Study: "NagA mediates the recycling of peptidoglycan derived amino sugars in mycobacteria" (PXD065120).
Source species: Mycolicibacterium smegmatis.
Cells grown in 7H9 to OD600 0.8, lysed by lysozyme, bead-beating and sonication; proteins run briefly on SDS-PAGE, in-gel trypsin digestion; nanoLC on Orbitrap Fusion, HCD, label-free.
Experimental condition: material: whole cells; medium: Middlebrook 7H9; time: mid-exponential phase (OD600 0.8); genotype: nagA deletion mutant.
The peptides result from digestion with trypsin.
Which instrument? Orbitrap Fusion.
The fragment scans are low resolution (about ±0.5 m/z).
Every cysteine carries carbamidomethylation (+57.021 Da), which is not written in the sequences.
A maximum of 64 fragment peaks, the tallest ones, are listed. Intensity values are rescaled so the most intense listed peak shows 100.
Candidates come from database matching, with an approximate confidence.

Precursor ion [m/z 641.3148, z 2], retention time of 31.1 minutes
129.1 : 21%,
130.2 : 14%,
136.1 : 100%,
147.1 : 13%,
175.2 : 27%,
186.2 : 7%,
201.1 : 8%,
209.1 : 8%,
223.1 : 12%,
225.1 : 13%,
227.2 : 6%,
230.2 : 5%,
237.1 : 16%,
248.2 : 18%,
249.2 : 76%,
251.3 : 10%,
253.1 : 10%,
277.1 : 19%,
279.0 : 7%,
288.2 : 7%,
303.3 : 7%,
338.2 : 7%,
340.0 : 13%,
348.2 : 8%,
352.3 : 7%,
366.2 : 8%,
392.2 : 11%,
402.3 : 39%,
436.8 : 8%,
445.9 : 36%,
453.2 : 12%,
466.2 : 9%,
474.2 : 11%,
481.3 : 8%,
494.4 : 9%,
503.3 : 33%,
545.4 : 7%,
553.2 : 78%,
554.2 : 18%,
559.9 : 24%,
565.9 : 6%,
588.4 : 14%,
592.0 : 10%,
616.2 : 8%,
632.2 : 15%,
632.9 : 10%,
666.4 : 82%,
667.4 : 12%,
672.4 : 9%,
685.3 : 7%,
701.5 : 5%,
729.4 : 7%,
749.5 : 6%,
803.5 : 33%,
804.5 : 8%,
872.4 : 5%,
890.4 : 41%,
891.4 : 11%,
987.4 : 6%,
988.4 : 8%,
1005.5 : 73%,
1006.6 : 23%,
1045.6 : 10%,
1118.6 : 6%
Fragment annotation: 175.2 is y1, 303.3 is y2, 466.2 is y3, 553.2 is y4, 666.4 is y5, 803.5 is y6, 402.3 is y6++, 890.4 is y7, 445.9 is y7++, 1005.5 is y8, 503.3 is y8++, 1118.6 is y9, 559.9 is y9++, 277.1 is b2, 392.2 is b3, 616.2 is b5, 729.4 is b6, 872.4 is y7-H2O, 436.8 is y7-H2O++, 987.4 is y8-H2O, 988.4 is y8-NH3, 494.4 is y8-H2O++, 249.2 is a2, 632.2 is prec-H2O++, 554.2 is y4 isotope, 667.4 is y5 isotope, 804.5 is y6 isotope, 891.4 is y7 isotope, 1006.6 is y8 isotope
Top candidate: YLDSHLSYQR
Confidence: 99%
Other possibilities: none
Modified residues: none
Precursor error: +0.1 ppm
Cleavages seen: 9 of 9
Taxon: Mycolicibacterium smegmatis
Precursor neutral mass: 1280.615 Da
Order not fixed by the main ion series: none